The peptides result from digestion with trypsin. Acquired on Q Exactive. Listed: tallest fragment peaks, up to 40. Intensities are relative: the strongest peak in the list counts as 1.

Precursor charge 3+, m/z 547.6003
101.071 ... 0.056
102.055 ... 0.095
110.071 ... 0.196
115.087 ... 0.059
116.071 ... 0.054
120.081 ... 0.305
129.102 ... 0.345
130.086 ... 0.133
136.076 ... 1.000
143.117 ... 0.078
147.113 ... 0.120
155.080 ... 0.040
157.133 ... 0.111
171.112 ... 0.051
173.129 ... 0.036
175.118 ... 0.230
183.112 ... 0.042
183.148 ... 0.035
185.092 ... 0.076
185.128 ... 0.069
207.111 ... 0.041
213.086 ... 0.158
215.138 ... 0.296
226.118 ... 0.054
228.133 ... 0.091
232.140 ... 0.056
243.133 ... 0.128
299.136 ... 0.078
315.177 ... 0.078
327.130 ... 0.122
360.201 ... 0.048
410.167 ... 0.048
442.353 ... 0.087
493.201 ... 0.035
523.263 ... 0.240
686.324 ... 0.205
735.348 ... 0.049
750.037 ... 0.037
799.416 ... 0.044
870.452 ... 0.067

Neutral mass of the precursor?
Computed: 1639.779 Da. Method: (m/z − 1.00728) × 3.

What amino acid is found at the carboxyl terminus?
R, that is, arginine.

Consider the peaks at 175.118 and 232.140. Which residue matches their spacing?
Observed difference: 57.022. Matching residue: glycine (G). Residue mass: 57.021.

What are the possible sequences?
#1 LEPDNTTALYYQGR (0.99)

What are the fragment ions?
101.071 = imm(Q), 102.055 = imm(E), 136.076 = imm(Y), 157.133 = int AL-CO, 175.118 = y1, 185.092 = int PD-CO, 185.128 = int AL, 213.086 = int PD, 215.138 = a2, 232.140 = y2, 243.133 = b2, 327.130 = int PDN, 360.201 = y3, 523.263 = y4, 686.324 = y5, 799.416 = y6, 870.452 = y7

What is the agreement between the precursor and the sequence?
From the calculated m/z, 547.6020, an error of -3.1 ppm follows.

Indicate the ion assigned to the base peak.
m/z 136.076 is assigned as imm(Y), that is, the immonium ion of tyrosine.